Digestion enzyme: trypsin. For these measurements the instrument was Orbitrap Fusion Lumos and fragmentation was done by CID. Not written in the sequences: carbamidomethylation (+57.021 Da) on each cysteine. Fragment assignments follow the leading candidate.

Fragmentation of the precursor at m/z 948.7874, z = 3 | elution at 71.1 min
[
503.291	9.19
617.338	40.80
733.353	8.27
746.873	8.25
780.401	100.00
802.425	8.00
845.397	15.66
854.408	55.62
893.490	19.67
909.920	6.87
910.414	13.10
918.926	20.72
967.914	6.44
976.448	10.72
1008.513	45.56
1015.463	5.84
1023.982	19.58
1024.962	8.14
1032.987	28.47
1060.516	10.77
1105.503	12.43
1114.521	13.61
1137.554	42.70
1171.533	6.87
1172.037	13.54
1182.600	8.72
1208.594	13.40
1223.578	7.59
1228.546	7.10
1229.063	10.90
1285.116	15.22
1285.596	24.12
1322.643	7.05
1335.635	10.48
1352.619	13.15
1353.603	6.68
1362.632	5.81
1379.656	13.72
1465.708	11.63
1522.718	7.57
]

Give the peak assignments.
y4 = 503.291; y5 = 617.338; b13^2 = 733.353; y13^2 = 746.873; y6 = 780.401; b8 = 802.425; b16-18^2 = 845.397; b16^2 = 854.408; y7 = 893.490; b17-18^2 = 909.920; b17-17^2 = 910.414; b17^2 = 918.926; b18-17^2 = 967.914; b18^2 = 976.448; y8 = 1008.513; b19-18^2 = 1023.982; b19^2 = 1032.987; b10 = 1060.516; b20-18^2 = 1105.503; b20^2 = 1114.521; y9 = 1137.554; b21^2 = 1171.533; b21^2 13C = 1172.037; y10 = 1208.594; b11 = 1223.578; b22^2 = 1228.546; b23^2 = 1285.116; y11 = 1322.643; b24^2 = 1335.635; b12 = 1352.619; y12-17 = 1362.632; y12 = 1379.656; b13 = 1465.708; b14 = 1522.718

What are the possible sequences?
{"KVDTSGTLEEYELGNAEDIYNNLTR": 0.99}

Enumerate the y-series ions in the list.
y4, y5, y6, y7, y8, y9, y10, y11, y12 and y13.

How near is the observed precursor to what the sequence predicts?
That is an error of -2.0 ppm, since the calculated m/z is 948.7893.

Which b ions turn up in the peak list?
b8, b10, b11, b12, b13, b14, b16, b17, b18, b19, b20, b21, b22, b23 and b24.

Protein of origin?
Serine-repeat antigen protein 6 (SERA6, Q9TY96), residues 428 to 452.